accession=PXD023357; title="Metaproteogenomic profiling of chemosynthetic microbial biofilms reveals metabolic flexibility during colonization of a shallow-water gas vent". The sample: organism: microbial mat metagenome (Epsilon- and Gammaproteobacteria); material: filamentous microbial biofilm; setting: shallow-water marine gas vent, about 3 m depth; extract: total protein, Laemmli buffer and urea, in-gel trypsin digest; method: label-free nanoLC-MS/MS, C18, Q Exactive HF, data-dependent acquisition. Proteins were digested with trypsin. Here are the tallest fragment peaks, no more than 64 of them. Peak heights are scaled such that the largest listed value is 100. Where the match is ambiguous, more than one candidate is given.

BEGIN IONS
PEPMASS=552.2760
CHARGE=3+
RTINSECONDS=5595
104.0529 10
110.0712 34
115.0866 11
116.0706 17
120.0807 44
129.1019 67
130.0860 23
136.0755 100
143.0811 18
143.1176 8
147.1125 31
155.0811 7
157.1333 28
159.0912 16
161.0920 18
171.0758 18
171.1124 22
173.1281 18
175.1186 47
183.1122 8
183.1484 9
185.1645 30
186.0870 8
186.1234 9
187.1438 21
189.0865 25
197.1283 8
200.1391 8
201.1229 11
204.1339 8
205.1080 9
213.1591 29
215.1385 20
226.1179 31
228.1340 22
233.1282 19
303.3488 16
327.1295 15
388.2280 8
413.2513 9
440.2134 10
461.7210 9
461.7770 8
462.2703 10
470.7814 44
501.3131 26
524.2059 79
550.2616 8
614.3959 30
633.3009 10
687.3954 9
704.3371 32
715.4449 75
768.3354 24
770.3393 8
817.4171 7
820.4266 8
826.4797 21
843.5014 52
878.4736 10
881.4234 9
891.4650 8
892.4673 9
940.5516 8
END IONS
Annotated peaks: 129.1019 = y1-H2O | 704.3371 = y7-CH4SO | 147.1125 = y1 | 189.0865 = b2 | 768.3354 = y7 | 130.0860 = y1-NH3 | 171.0758 = b2-H2O | 161.0920 = a2 | 633.3009 = y6-CH4SO | 104.0529 = imm M | 881.4234 = y8 | 186.1234 = y2-H2O | 204.1339 = y2 | 550.2616 = y5 | 817.4171 = y8-CH4SO
Candidate sequences:
1. STTSVNLAIAM[Oxidation]AM[Oxidation]QGK - highly likely, 90%
Modified residues: oxidation on M11 and oxidation on M13
Mass error: -0.3 ppm
Matched intensity: 22%
Backbone bonds with an ion: 6 of 15
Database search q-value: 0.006
Neutral mass: 1653.806 Da